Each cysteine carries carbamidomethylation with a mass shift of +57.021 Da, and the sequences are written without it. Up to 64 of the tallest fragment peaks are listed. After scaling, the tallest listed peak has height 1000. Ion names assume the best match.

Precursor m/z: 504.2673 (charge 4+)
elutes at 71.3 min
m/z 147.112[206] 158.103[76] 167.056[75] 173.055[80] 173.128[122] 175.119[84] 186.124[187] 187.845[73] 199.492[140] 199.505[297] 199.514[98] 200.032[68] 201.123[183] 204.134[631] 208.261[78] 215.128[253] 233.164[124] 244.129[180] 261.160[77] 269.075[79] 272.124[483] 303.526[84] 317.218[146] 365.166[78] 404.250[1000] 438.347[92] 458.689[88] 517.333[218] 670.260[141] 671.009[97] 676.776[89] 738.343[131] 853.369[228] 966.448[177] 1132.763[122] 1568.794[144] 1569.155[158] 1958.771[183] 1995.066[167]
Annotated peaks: 147.112 (y1), 173.055 (b2), 173.128 (int. IS-CO), 186.124 (y2-H2O), 201.123 (int. IS), 204.134 (y2), 233.164 (int. IF-CO), 244.129 (a3), 261.160 (int. IF), 272.124 (b3), 317.218 (y3), 404.250 (y4), 517.333 (y5)
Plausible peptides:
1. DGVIDKHDLEDIFISLGK [fairly confident]
Modified residues: none; Molecular formula: C90H144N22O30; Calculated monoisotopic mass: 2013.0419 Da; Precursor error: -0.9 ppm; Bonds covered: 7 of 17; Measured neutral mass: 2013.040 Da; Order taken from the database: D1-G2, I4-F13

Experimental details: Source species: Schistosoma mansoni. Sample details: material: esophageal fragment; time: adult, 45 days after mouse infection. Proteins were proteolysed with trypsin.